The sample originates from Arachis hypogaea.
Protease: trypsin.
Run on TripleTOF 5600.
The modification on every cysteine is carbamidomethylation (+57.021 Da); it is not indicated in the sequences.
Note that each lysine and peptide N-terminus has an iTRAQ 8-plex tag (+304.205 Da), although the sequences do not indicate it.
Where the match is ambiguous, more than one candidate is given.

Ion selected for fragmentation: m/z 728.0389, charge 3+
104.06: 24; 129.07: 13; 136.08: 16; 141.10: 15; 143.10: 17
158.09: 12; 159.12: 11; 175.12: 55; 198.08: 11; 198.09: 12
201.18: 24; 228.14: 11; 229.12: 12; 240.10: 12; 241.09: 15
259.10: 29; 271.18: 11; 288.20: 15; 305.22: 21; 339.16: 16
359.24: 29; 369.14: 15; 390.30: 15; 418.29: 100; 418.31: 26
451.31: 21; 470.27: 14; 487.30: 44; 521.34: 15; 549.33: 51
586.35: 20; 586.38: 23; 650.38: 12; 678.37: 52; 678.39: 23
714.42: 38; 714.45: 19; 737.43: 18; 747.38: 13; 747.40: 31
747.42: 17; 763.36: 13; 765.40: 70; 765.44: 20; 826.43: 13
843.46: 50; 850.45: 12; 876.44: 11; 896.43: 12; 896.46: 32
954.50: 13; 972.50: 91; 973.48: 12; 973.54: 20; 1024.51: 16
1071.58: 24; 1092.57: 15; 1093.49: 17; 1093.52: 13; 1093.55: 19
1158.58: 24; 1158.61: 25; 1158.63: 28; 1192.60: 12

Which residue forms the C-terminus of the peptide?
R = arginine.

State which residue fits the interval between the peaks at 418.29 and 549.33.
The gap amounts to 131.04; the matching residue is methionine (M) at residue mass 131.04.

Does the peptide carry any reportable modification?
Nope.

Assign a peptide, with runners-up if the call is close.
1. LMESMQSVEEQVQALR (confidence 0.99)

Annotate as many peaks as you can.
158.09: y1-NH3 | 175.12: y1 | 228.14: QV internal | 271.18: y2-NH3 | 288.20: y2 | 359.24: y3 | 390.30: a1 | 418.29: b1 | 470.27: y4-NH3 | 487.30: y4 | 521.34: a2 | 549.33: b2 | 586.38: y5 | 650.38: a3 | 678.37: b3 | 714.42: y6 | 747.40: b4-H2O | 826.43: y7-NH3 | 843.46: y7 | 896.46: b5 | 954.50: y8-H2O | 972.50: y8 | 1024.51: b6 | 1071.58: y9 | 1093.52: b7-H2O | 1158.61: y10 | 1192.60: b8-H2O

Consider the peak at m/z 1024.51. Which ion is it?
m/z 1024.51 = b6; the first 6 residues (LMESMQ), charge 1+.

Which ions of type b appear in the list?
b1, b2, b3, b5 and b6.

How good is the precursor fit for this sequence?
Theory gives m/z 728.0432; the error is then -5.8 ppm.

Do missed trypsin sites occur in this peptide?
None were missed.